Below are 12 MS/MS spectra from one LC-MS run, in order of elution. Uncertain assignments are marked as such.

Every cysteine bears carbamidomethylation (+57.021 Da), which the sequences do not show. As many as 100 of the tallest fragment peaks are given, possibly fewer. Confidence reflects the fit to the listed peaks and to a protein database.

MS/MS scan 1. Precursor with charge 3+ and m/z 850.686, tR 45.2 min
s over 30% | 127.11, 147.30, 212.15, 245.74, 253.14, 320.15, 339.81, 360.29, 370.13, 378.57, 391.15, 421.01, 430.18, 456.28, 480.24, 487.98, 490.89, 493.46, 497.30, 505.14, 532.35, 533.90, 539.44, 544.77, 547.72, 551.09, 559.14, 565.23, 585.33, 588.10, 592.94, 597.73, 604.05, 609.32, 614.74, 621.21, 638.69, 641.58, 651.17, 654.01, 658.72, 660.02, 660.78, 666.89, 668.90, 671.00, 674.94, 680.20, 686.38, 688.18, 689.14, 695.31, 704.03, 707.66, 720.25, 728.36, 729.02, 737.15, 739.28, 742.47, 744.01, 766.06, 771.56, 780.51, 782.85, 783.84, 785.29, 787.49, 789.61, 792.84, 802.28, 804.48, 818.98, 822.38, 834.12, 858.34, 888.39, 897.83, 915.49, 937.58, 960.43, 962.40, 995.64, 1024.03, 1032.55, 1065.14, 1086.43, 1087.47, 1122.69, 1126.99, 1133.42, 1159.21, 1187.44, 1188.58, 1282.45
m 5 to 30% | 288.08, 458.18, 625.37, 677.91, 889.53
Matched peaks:
mz,ion
456.28,y4
858.34,y9
915.49,y10 +G
458.18,y10^2+
1086.43,y12 +GN
1187.44,y13 +T
789.61,y16^2+ +DFQ
962.40,b19^2+
625.37,b6-NH3
1087.47,y12 13C
Candidates:
- GNNNNQDESDFQTGNGSGSNGHGSR - 90%

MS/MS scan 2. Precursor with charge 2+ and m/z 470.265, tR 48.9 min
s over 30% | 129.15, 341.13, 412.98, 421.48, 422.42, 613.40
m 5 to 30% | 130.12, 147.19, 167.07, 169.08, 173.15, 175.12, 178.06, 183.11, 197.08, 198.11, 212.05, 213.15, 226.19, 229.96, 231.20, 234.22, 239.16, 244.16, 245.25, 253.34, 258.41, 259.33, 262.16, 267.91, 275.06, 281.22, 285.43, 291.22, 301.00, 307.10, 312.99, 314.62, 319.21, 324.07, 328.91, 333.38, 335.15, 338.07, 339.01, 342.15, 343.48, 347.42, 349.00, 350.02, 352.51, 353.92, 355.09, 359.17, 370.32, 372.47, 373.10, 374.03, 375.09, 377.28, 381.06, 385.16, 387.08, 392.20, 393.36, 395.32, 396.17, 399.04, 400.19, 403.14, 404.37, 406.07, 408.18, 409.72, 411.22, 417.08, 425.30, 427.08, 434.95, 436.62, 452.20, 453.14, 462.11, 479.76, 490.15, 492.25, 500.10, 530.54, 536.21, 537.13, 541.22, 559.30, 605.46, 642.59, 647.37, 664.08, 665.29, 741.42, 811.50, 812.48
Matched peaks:
mz,ion
147.19,y1 +K
234.22,y2 +S
811.50,y7
605.46,b5
129.15,y1-H2O
259.33,b2-NH3
335.15,y3 or a3
Candidates:
- KFSIETSK - 90%

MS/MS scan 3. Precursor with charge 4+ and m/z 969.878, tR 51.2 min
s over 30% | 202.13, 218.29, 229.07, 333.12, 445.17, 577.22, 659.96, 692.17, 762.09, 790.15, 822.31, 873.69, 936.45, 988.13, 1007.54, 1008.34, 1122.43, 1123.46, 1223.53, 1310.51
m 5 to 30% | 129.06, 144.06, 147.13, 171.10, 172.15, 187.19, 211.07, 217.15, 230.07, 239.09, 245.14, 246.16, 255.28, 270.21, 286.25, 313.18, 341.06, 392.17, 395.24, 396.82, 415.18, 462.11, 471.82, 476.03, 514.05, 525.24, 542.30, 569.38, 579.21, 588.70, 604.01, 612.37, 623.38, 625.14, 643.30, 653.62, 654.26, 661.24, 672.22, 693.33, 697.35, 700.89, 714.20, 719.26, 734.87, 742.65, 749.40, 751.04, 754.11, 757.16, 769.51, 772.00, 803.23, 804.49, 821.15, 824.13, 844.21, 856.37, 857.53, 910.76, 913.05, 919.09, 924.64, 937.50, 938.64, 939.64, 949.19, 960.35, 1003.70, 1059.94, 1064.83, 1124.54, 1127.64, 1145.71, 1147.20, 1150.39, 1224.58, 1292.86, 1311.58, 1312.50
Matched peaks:
mz,ion
147.13,y1 +K
218.29,y2 +A
333.12,y3 +D
462.11,y4 +E
577.22,y5 +D
692.17,y6 +D
821.15,y7 +E
936.45,y8 +D
1007.54,y9 +A
1122.43,y10 +D
1223.53,y11 +T
612.37,y11^2+
1310.51,y12 +S
229.07,b3 +GNG
445.17,b5 +ES
790.15,b8 +DET
211.07,b3-H2O
672.22,b7-NH3
144.06,a2
693.33,y6 13C
937.50,y8 13C
1008.34,y9 13C
1123.46,y10 13C
1224.58,y11 13C
1311.58,y12 13C
Candidates:
- GNGESDETTTDNNNSGNSNSNSNQQSTDADEDDEDAK - 90%

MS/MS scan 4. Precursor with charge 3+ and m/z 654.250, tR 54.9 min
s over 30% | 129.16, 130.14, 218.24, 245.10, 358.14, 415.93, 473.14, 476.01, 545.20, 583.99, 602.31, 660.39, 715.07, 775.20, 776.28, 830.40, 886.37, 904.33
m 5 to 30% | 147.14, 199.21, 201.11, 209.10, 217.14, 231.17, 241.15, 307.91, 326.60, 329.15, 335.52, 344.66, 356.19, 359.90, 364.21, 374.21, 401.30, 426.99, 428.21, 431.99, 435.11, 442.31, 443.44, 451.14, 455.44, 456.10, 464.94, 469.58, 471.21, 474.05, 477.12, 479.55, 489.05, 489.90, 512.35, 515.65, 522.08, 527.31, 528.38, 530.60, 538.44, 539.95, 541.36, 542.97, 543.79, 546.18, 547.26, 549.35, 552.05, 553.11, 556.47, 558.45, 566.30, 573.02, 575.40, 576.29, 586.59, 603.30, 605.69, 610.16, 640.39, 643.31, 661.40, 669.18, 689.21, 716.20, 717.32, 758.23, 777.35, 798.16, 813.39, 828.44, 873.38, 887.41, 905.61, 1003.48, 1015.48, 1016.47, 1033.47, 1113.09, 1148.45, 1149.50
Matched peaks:
mz,ion
147.14,y1 +K
218.24,y2 +A
476.01,y4 +EE
643.31,y5 +S[Phospho]
758.23,y6 +D
873.38,y7 +D
566.30,y9^2+ +EE
473.14,b5
830.40,b8 +EID
415.93,b8^2+
129.16,y1-H2O
775.20,y7-H3PO4
358.14,b4 or b7^2+
545.20,b10^2+ or y5-H3PO4
602.31,b6 or b11^2+
474.05,b5 13C
776.28,y7-H3PO4 13C
Candidates:
- GGKDDEIDEEDDS[Phospho]EEAK - 99%

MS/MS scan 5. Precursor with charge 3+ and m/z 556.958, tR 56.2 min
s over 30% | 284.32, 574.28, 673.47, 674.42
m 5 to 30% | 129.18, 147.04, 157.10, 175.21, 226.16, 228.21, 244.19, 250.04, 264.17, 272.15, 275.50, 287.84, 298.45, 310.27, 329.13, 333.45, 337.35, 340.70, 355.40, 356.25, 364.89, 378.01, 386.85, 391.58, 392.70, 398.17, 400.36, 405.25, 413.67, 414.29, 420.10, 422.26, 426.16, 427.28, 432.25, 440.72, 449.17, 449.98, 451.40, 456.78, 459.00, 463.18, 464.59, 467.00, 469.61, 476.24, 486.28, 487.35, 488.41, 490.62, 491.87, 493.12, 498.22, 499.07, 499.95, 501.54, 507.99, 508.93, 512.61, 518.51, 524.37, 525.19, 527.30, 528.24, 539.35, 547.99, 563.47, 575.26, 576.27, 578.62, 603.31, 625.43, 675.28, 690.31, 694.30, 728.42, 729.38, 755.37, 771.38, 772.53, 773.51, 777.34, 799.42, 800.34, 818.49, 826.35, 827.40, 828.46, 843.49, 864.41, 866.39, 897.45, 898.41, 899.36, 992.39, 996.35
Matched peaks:
mz,ion
175.21,y1 +R
272.15,y2 +P
400.36,y3 +K
487.35,y4 +S
244.19,y4^2+
574.28,y5 +S
287.84,y5^2+
673.47,y6 +V
337.35,y6^2+
772.53,y7 +V
843.49,y8 +A
422.26,y8^2+
625.43,b5
826.35,b7 +SN
897.45,b8 +A
449.17,b8^2+
226.16,b2-H3PO4
414.29,b4-H3PO4
527.30,b5-H3PO4
264.17,b5-H3PO4^2+
694.30,b6-H2O
728.42,b7-H3PO4
364.89,b7-H3PO4^2+
799.42,b8-H3PO4
129.18,a1
524.37,prec-H3PO4^3+
488.41,y4 13C
528.24,b5-H3PO4 13C
575.26,y5 13C
674.42,y6 13C
729.38,b7-H3PO4 13C
773.51,y7 13C
827.40,b7 13C
Candidates:
- RS[Phospho]TSISNAVVSSKPR - 40%
- RST[Phospho]SISNAVVSSKPR - 25%
- RSTS[Phospho]ISNAVVSSKPR - 25%
- RSTSIS[Phospho]NAVVSSKPR - 5%
The fragments leave the site open.

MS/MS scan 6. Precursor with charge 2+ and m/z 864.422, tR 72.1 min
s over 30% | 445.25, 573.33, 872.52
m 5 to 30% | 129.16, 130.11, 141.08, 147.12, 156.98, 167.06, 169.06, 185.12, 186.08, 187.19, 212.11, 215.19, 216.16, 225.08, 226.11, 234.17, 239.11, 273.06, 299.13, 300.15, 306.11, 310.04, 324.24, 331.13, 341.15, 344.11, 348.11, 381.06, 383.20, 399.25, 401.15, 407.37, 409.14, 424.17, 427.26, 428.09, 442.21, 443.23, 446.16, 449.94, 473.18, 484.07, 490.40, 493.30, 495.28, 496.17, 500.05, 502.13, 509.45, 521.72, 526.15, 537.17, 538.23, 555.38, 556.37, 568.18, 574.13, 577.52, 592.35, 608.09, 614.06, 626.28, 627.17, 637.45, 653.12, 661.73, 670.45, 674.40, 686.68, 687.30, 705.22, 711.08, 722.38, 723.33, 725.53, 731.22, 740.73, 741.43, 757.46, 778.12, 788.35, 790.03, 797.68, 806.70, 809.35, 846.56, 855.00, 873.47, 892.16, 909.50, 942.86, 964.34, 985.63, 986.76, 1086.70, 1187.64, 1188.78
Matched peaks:
mz,ion
147.12,y1 +K
234.17,y2 +S
348.11,y3 +N
445.25,y4 +P
573.33,y5 +K
757.46,y7 +AI
872.52,y8 +D
985.63,y9 +L
493.30,y9^2+
1086.70,y10 +T
1187.64,y11 +T
186.08,b2 +AN
273.06,b3 +S
129.16,y1-H2O
216.16,y2-H2O
331.13,y3-NH3
427.26,y4-H2O
555.38,y5-H2O
556.37,y5-NH3
169.06,b2-NH3
443.23,b5-H3PO4
446.16,y4 13C
986.76,y9 13C
Candidates:
- ANSS[Phospho]TTTLDAIKPNSK - 50%
- ANSST[Phospho]TTLDAIKPNSK - 35%
- ANS[Phospho]STTTLDAIKPNSK - 10%
The fragments leave the site open.

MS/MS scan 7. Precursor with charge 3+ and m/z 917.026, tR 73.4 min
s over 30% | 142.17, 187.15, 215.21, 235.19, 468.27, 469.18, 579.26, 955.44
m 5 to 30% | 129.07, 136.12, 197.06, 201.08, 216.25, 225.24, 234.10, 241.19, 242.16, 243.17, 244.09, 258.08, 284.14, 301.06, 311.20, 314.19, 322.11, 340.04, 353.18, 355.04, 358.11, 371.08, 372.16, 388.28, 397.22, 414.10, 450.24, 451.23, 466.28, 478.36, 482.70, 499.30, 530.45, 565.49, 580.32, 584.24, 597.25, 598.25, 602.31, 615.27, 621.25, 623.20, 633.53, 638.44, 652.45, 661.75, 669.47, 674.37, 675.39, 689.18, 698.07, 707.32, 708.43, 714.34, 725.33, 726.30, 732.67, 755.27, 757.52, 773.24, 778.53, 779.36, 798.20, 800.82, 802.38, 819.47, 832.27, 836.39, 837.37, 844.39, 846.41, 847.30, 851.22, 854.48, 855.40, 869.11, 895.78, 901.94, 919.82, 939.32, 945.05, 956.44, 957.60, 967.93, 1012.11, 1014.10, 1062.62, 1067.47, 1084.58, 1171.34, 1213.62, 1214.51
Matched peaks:
mz,ion
234.10,y2 +SK
468.27,y4 +PH
597.25,y5 +E
725.33,y6 +Q
854.48,y7 +E
955.44,y8 +T
1084.58,y9 +E
1213.62,y10 +E
215.21,b2 +IT
602.31,b6
844.39,b8 +LE
129.07,y1-H2O
353.18,y3-H2O
450.24,y4-H2O
707.32,y6-H2O
836.39,y7-H2O
837.37,y7-NH3
1067.47,y9-NH3
284.14,b3-H2O
584.24,b6-H2O
187.15,a2
469.18,y4 13C
598.25,y5 13C
726.30,y6 13C
956.44,y8 13C
1214.51,y10 13C
Candidates:
- ITSQGDLEADGS[Phospho]S[Phospho]DEETEQEPHSK - 98%

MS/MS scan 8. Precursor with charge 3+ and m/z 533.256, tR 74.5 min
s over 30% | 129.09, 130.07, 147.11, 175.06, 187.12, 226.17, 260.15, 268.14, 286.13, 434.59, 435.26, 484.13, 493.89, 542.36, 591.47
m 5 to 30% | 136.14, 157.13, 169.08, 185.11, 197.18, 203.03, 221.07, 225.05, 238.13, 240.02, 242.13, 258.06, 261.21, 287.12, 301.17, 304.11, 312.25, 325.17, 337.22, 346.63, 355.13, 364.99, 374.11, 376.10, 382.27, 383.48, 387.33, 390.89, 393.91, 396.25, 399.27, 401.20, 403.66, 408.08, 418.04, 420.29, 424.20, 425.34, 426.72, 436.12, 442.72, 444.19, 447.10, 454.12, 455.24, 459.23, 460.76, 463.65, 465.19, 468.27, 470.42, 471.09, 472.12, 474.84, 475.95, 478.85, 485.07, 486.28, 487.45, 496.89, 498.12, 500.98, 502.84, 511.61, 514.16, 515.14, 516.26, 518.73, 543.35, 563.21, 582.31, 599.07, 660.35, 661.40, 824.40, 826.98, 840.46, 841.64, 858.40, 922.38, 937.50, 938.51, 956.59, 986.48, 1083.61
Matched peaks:
mz,ion
147.11,y1 +K
260.15,y2 +L
563.21,y5 +STD
660.35,y6 +P
478.85,y8^2+ +ES[Phospho]
591.47,y10^2+ +PK
203.03,b2 +DS
304.11,b3 +T
514.16,b5 +IP
129.09,y1-H2O
493.89,y9-H3PO4^2+
286.13,b3-H2O
175.06,a2
542.36,y10-H3PO4^2+ or y9^2+
Candidates:
- DSTIPKES[Phospho]PSTDLK - 98%

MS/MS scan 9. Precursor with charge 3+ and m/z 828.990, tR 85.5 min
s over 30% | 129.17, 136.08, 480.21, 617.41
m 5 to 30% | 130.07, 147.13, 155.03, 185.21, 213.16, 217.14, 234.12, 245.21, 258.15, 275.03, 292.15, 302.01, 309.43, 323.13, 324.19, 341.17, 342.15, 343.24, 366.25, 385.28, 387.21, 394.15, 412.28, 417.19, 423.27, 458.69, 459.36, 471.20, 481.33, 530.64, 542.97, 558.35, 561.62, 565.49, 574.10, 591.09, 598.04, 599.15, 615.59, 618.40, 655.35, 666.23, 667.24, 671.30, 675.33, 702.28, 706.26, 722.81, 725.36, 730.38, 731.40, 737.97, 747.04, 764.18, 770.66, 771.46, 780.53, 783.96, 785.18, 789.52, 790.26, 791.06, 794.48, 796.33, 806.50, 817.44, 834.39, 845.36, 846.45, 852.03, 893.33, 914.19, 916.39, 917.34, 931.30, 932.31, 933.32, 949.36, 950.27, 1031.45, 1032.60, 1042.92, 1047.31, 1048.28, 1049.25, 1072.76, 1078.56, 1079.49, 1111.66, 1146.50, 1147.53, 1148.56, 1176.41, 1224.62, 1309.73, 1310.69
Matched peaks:
mz,ion
147.13,y1 +K
480.21,y4 +GFE
617.41,y5 +H
730.38,y6 +L
845.36,y7 +D
916.39,y8 +A
1031.45,y9 +D
1146.50,y10 +D
655.35,y11^2+ +Y
292.15,b2 +KY
932.31,b7
1047.31,b8 +D
1176.41,b9 +E
785.18,b12^2+ +YDD
129.17,y1-H2O
258.15,y2-H2O
949.36,b8-H3PO4
423.27,y3 or y7^2+
574.10,b4 or y10^2+
796.33,prec-H3PO4^3+
136.08,imm(Y)
481.33,y4 13C
618.40,y5 13C
917.34,y8 13C
933.32,b7 13C
950.27,b8-H3PO4 13C
1048.28,b8 13C
1147.53,y10 13C
Candidates:
- KYS[Phospho]DNEDDEYDDADLHGFEK - 95%

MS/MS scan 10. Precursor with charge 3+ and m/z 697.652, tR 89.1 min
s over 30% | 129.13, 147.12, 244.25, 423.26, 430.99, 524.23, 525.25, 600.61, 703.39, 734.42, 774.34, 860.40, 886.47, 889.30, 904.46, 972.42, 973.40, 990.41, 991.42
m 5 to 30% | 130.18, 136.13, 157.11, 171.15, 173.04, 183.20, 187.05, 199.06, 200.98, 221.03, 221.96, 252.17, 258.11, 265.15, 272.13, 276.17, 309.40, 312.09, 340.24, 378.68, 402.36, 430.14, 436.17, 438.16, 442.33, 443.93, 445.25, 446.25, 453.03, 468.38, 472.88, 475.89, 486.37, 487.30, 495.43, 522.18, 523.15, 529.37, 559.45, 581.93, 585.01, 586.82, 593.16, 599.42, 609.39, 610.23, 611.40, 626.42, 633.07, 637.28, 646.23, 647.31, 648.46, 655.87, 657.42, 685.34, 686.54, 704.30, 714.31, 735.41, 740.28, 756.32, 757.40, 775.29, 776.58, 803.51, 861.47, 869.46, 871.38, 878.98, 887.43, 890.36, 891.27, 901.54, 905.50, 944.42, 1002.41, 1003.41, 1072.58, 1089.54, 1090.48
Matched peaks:
mz,ion
147.12,y1 +K
276.17,y2 +E
423.26,y3 +F
524.23,y4 +T
637.28,y5 +I
734.42,y6 +P
901.54,y7 +S[Phospho]
1002.41,y8 +T
430.14,b4
646.23,b6 +ES
703.39,b7 +G
774.34,b8 +A
889.30,b9 +D
445.25,b9^2+
990.41,b10 +T
1089.54,b11 +V
129.13,y1-H2O
258.11,y2-H2O
803.51,y7-H3PO4
756.32,b8-H2O
871.38,b9-H2O
904.46,y8-H3PO4 or y17-H3PO4^2+
972.42,b10-H2O or b18^2+
525.25,y4 13C
704.30,b7 13C
775.29,b8 13C
890.36,b9 13C
991.42,b10 13C
1003.41,y8 13C
1090.48,b11 13C
Candidates:
- KGDEESGADTVTS[Phospho]PITFEK - 98%

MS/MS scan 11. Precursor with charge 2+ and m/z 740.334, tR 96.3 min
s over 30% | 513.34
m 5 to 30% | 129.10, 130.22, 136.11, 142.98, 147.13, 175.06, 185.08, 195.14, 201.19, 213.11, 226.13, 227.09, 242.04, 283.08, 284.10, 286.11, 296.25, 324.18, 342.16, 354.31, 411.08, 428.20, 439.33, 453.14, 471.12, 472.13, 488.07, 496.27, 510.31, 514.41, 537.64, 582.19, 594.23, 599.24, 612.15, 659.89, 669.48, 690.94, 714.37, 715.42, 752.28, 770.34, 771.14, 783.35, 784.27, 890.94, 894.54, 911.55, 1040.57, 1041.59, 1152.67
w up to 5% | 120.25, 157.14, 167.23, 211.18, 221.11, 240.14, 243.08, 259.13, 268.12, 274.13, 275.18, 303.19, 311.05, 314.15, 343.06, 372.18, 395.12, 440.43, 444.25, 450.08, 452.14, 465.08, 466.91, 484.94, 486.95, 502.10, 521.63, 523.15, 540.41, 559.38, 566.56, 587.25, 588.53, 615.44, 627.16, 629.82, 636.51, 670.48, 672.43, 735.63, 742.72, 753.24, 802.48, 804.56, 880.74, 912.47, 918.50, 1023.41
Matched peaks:
mz,ion
175.06,y1 +R
303.19,y2 +Q
513.34,y4 +PL
669.48,y6 +GV
783.35,y7 +N
911.55,y8 +Q
1040.57,y9 +E
130.22,b1 +[Acetyl]-S
311.05,b2 +T[Phospho]
157.14,y1-H2O
496.27,y4-NH3
894.54,y8-NH3
213.11,b2-H3PO4
342.16,b3-H3PO4
471.12,b4-H3PO4
599.24,b5-H3PO4
770.34,b7-H3PO4
283.08,a2
472.13,b4-H3PO4 13C
514.41,y4 13C
670.48,y6 13C
771.14,b7-H3PO4 13C
784.27,y7 13C
912.47,y8 13C
Candidates:
- [Acetyl]-ST[Phospho]EEQNGVPLQR - 55%
- [Acetyl]-S[Phospho]TEEQNGVPLQR - 45%
The fragments leave the site open.

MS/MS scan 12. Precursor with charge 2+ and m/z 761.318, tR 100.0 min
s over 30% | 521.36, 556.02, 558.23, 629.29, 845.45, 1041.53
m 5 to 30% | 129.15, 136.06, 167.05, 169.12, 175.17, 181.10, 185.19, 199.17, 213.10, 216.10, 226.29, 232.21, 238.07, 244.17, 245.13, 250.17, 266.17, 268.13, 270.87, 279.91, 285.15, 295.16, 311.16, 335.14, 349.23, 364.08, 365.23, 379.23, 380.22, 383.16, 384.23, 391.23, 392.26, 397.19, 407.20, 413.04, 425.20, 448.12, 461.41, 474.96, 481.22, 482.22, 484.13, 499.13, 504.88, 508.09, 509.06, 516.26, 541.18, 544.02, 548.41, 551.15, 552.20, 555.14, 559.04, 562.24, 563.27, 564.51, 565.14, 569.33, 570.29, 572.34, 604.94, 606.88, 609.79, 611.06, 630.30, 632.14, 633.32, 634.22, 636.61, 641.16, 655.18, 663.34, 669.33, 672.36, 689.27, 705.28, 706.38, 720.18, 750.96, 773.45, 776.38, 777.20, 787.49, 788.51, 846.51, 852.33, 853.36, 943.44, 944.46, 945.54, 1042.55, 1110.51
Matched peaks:
mz,ion
175.17,y1 +R
232.21,y2 +G
461.41,y4 +TQ
558.23,y5 +P
629.29,y6 +A
776.38,y7 +F
943.44,y8 +S[Phospho]
570.29,y10^2+ +PV
216.10,b2 +SQ
383.16,b3 +S[Phospho]
845.45,y8-H3PO4
1041.53,y10-H3PO4
521.36,y10-H3PO4^2+
285.15,b3-H3PO4
481.22,b5-H3PO4
562.24,b5-NH3
551.15,a5
559.04,y5 13C
630.30,y6 13C
777.20,y7 13C
846.51,y8-H3PO4 13C
Candidates:
- SQS[Phospho]PVS[Phospho]FAPTQGR - 98%

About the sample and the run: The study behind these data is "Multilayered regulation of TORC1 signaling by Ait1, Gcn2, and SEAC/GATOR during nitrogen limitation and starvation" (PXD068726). Species of origin: Saccharomyces cerevisiae. Proteins reduced/alkylated (TCEP, iodoacetamide), digested with LysC then trypsin, C18 desalted, phosphopeptides enriched with Ti(IV)-IMAC (flow-through kept for total protein); label-free LC-MS/MS on Orbitrap Fusion Lumos. The protein sample was treated with trypsin for digestion. Acquired on Orbitrap Fusion Lumos. MS2 resolution: low (0.5 m/z tolerance).